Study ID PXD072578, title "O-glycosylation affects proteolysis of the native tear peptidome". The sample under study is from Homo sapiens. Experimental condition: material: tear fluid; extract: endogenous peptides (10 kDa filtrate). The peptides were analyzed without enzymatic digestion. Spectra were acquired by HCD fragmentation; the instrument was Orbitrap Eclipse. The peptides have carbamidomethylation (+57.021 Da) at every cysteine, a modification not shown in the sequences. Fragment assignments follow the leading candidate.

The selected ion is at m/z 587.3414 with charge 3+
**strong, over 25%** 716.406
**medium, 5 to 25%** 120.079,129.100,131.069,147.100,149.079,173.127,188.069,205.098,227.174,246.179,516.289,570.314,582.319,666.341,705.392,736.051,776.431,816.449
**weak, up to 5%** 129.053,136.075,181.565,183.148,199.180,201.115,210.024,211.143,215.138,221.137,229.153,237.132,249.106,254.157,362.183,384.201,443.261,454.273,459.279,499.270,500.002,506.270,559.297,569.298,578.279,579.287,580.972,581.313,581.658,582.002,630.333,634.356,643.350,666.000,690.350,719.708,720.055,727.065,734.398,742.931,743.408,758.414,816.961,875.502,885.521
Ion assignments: 246.179 y2 +VK, 506.270 y4 +ME, 634.356 y5 +K, 705.392 y6 +A, 776.431 y7 +A, 875.502 y8 +V, 742.931 y14²⁺, 816.449 y15²⁺ +F, 885.521 b8, 443.261 b8²⁺, 129.100 y1-H2O, 229.153 y2-NH3, 758.414 y7-H2O, 581.658 parent-NH3³⁺, 120.079 immonium F
Leading candidate: KFKAPLEAVAAKMEVK
Posterior probability: 99%
Competing matches: none in contention
Modifications: none; Formula: C81H138N20O21S; Calculated mass: 1759.0066 Da; Bonds covered: 8 of 15; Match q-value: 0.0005; Source protein: Secretoglobin family 1D member 1 (SCGB1D1, O95968); Location: 48-63; Taxon: Homo sapiens; Measured neutral mass: 1759.002 Da; Residues whose order the peaks leave open: K3-A8, M13-E14, V15-K16